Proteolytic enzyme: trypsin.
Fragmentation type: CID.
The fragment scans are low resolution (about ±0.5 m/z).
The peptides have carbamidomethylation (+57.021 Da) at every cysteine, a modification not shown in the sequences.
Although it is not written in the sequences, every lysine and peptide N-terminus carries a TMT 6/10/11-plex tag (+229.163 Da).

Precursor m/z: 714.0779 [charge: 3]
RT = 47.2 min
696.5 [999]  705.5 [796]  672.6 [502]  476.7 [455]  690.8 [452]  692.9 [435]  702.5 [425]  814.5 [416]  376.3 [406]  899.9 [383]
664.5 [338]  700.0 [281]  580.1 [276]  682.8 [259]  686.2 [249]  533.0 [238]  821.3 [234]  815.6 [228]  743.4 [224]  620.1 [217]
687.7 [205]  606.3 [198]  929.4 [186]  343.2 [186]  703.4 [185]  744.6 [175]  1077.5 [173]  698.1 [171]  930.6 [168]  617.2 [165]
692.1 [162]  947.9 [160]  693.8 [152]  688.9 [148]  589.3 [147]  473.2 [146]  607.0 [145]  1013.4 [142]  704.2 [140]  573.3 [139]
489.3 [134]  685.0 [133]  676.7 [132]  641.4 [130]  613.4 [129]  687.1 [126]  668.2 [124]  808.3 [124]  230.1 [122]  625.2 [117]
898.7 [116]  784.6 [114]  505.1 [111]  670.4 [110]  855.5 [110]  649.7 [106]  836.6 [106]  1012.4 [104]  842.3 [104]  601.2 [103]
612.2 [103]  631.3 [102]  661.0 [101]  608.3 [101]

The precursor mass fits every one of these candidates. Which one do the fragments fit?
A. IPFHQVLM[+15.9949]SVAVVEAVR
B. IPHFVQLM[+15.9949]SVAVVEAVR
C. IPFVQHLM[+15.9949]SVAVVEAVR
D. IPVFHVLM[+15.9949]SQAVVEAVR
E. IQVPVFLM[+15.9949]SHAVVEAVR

Answer: C, IPFVQHLM[+15.9949]SVAVVEAVR. The b and y ions that match come to 13 for A, 13 for B, 15 for C, 8 for D and 8 for E.

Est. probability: 99%
Assigned peaks:
y5 573.3
y7 743.4
y9 929.4
y16^2 899.9
b1 343.2
b5 814.5
b6^2 476.7
b7^2 533.0
b8^2 606.3
b9^2 649.7
b12^2 784.6
b14^2 898.7
b10-H2O^2 or b10-NH3^2 690.8
b5+i 815.6